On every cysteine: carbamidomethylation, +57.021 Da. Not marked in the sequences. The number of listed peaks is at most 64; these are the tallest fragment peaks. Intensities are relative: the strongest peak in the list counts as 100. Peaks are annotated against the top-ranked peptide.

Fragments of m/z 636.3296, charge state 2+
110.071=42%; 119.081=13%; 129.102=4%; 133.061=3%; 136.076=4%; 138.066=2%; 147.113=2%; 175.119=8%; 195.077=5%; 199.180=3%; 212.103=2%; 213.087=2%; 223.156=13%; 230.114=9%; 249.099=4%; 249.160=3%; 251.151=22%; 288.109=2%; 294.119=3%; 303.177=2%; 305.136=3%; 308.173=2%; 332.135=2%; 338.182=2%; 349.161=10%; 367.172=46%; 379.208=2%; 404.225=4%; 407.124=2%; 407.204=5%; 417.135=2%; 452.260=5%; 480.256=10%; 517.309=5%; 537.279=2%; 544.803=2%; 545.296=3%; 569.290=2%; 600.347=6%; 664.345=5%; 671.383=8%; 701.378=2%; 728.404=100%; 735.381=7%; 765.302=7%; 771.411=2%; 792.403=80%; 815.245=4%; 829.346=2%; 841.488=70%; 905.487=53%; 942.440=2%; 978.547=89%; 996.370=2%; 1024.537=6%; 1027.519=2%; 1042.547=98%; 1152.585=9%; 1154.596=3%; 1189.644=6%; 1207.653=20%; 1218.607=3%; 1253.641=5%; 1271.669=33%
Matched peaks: y_1 at 175.12, y_2 at 303.18, y_3 at 404.23, y_4 at 517.31, y_5 at 664.35, y_6 at 735.38, y_7 at 792.40, y_8 at 905.49, y_9 at 1042.55, b_2 at 230.11, b_3 at 367.17, b_4 at 480.26, b_5 at 537.28, y_5-CH4SO at 600.35, y_6-CH4SO at 671.38, y_7-CH4SO at 728.40, y_8-CH4SO at 841.49, y_9-CH4SO at 978.55, y_9-H2O at 1024.54, y_10-H2O at 1152.59, b_2-H2O at 212.10, b_2-NH3 at 213.09, b_3-H2O at 349.16, a_4 at 452.26, HL-CO internal at 223.16, HL internal at 251.15, HLG internal at 308.17, QHL internal at 379.21, immonium H at 110.07
Sequences that fit:
- TQHLGAM[Oxidation]LTQR, probability 99%
PTMs: oxidation on M7
Chemical formula: C52H90N18O17S
Precursor error: -0.4 ppm
Matched intensity: 81%
Cleavages seen: 9 of 10
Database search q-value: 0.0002
Neutral mass: 1270.645 Da
Specificity: one end was not made by the enzyme

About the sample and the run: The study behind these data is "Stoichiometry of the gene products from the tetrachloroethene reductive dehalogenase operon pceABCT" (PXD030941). enzyme=trypsin. Spectra were acquired on Orbitrap Exploris 480.